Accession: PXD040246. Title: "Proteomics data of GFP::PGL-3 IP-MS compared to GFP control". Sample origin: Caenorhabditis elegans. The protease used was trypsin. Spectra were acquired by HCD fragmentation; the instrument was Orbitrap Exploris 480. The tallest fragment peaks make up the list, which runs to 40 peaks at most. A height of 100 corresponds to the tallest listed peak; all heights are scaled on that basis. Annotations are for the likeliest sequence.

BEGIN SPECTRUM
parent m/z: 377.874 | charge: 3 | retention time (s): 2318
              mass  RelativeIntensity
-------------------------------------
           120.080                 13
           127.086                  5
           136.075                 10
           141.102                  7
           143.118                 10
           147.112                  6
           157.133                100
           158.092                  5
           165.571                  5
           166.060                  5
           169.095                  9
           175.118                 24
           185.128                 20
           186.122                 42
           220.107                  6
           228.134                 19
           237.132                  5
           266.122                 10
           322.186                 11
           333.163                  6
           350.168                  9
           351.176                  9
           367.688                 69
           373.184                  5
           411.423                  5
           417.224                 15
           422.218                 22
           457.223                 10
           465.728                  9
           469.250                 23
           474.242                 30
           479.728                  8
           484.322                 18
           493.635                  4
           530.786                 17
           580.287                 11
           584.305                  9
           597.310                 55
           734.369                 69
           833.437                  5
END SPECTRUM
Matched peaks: 120.08 is immonium F, 157.13 is a2, 158.09 is y1-17, 175.12 is y1, 185.13 is b2, 228.13 is internal LN, 237.13 is internal VH, 266.12 is internal HQ, 322.19 is y2, 351.18 is internal NVH, 367.69 is y5^2, 417.22 is y6^2, 465.73 is y7-17^2, 469.25 is y3, 474.24 is y7^2, 530.79 is y8^2, 580.29 is y4-17, 597.31 is y4, 734.37 is y5, 833.44 is y6
Top candidate: ALNVHQFFR (near certain)
Modified residues: none
Formula: C53H78N16O12
Calculated mass: 1130.5985 Da
Backbone bonds with an ion: 8 of 8
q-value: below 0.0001